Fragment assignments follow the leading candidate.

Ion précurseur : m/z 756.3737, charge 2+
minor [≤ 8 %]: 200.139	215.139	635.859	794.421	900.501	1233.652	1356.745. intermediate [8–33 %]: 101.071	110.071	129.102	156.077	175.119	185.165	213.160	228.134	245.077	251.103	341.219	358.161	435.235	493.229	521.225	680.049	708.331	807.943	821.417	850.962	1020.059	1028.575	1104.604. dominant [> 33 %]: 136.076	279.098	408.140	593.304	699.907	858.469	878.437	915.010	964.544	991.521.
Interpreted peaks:
175.119  y1
435.235  y3
593.304  y5
708.331  y6
821.417  y7
878.437  y8
991.521  y9
1104.604  y10
1233.652  y11
279.098  b2
408.140  b3
521.225  b4
251.103  a2
493.229  a4
245.077  int. DE
358.161  int. DEI
136.076  immonium Y
Candidate: YDEILGLDGTPYR
Est. probability: 99%
Mods: none
Formula: C68H102N16O23
Monoisotopic mass: 1510.7304 Da
Precursor mass error: +1.6 ppm
Intensity explained: 54%
Cleavages seen: 9 of 12
Species: Akkermansia muciniphila
Measured neutral mass: 1510.733 Da
Residues the ladder does not order: Y1-D2, G9-T10, P11-Y12

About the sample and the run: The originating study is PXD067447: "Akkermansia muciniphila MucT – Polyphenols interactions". Material from Akkermansia muciniphila ATCC BAA-835 was analysed. Sample details: strain: MucT (ATCC BAA-835); material: cells; medium: basal medium; treatment: vehicle control; time: 12 h. Digestion enzyme: trypsin. Precursors were fragmented using HCD; instrument: Orbitrap Exploris 480.